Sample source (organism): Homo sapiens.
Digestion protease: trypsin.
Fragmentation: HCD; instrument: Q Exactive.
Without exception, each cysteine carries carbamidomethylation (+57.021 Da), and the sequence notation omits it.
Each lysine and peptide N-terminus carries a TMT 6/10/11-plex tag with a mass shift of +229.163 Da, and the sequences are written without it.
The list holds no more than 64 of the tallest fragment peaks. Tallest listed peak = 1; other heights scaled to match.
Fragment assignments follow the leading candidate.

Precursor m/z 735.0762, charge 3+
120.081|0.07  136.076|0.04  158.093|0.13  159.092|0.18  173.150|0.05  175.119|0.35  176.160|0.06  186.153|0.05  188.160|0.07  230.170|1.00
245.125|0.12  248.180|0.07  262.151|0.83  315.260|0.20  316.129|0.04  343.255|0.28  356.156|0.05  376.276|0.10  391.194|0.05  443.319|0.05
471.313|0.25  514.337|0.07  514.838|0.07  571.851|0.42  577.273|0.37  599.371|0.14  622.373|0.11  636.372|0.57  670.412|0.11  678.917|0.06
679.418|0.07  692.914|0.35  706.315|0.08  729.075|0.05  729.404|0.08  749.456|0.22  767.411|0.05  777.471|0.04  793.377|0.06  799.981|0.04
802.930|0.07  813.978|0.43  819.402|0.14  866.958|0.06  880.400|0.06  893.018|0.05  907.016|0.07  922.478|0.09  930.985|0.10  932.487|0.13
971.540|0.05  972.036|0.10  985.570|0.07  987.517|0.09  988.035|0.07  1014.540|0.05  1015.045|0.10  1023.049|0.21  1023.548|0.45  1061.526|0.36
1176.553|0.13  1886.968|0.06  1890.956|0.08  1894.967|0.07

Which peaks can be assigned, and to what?
158.093	y(1)-NH3
159.092	imm. W
175.119	y(1)
230.170	intact tag
245.125	y(2)-NH3
262.151	y(2)
315.260	a(1)
316.129	int(EW)
343.255	b(1)
391.194	y(3)
443.319	a(2)
471.313	b(2)
514.337	b(5)^2
514.838	b(5)^2 13C
571.851	b(6)^2
577.273	y(4)
599.371	b(3)
636.372	b(7)^2
670.412	b(4)
692.914	b(8)^2
706.315	y(5)
729.075	prec-H2O^3
729.404	prec-NH3^3
749.456	b(9)^2
767.411	y(10)^2
802.930	y(11)^2
813.978	b(10)^2
819.402	y(6)
866.958	y(12)^2
907.016	b(11)^2
922.478	y(13)-NH3^2
930.985	y(13)^2
932.487	y(7)
971.540	b(12)^2
972.036	b(12)^2 13C
1061.526	y(8)
1176.553	y(9)

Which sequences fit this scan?
LQQAKDEILEWESR (near certain, 99%)